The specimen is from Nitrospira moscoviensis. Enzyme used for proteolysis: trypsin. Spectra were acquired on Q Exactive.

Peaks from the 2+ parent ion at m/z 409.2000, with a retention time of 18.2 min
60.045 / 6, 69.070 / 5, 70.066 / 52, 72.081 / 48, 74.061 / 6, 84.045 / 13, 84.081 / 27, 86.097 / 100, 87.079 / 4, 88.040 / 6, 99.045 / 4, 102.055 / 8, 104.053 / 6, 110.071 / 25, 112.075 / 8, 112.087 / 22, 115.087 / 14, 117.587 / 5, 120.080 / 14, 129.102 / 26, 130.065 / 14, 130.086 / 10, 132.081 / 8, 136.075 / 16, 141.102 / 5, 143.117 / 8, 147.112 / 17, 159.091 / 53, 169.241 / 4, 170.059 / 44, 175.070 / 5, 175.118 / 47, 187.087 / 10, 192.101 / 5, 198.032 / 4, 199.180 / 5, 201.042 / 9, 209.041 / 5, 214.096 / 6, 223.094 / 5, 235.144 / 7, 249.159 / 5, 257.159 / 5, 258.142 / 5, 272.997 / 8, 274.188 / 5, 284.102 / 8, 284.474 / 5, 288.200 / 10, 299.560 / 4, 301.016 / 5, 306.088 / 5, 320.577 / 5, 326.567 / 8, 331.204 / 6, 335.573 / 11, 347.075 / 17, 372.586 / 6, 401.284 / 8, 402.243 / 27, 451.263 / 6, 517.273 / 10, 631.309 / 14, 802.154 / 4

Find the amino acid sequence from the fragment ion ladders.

At charge 2+, a precursor m/z of 409.2000 gives a neutral mass of 816.385 Da.

y series (read from the C-terminus; start 19.018, water plus a proton):
y1 175.118: +156.100 = R
y2 274.188: +99.070 = V
y3 331.204: +57.016 = G
y4 402.243: +71.039 = A
y5 517.273: +115.030 = D
y6 631.309: +114.036 = N
From the last y ion to the whole peptide (MH+): 186.08 = W

The sequence assigned to this spectrum is WNDAGVR, and its computed mass is 816.388 Da.

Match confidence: 99%
Annotated peaks: y1 (175.118) | y2 (274.188) | y3 (331.204) | y4 (402.243) | y5 (517.273) | y6 (631.309) | y2-NH3 (257.159) | b2-NH3 (284.102) | imm. V (72.081) | imm. D (88.040) | imm. R-NH3 (112.087) | imm. W (159.091)